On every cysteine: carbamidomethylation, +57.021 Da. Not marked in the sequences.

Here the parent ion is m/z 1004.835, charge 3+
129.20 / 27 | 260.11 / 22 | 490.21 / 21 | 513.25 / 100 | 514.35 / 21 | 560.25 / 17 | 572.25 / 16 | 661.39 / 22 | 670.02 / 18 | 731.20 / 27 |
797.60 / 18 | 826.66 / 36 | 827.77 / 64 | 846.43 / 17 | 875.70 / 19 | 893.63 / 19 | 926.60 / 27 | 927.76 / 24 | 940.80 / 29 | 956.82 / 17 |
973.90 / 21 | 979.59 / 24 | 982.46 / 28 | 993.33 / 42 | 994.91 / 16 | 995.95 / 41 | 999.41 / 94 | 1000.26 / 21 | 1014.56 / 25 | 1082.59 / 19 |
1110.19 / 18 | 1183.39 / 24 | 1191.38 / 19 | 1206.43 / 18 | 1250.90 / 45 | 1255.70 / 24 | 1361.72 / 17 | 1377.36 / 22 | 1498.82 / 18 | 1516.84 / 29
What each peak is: {"a1 or y1-H2O": 129.20, "y2": 260.11, "b5": 513.25, "b5 iso1": 514.35, "b8": 826.66, "b15²⁺": 827.77, "b25³⁺": 875.70, "b23²⁺": 1191.38, "y23²⁺": 1250.90, "b26²⁺": 1377.36, "b14-H2O": 1498.82, "b14": 1516.84}
Match: RAGIDPSEIDYIN(+0.98)AHGTSTPLGDELELK (45%) or RAGIDPSEIDYINAHGTSTPLGDELELK via the M+1 peak (5%)
The extra dalton could be deamidation or an isotope peak.

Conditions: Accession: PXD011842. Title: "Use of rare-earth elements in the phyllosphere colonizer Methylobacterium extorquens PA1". The sample is from Methylorubrum extorquens PA1. The sample: strain: PA1; material: bacterial cells. The digesting enzyme was trypsin. Mass spectrometer Orbitrap Fusion, fragmentation HCD. Expect fragment mass errors of up to 0.5 m/z.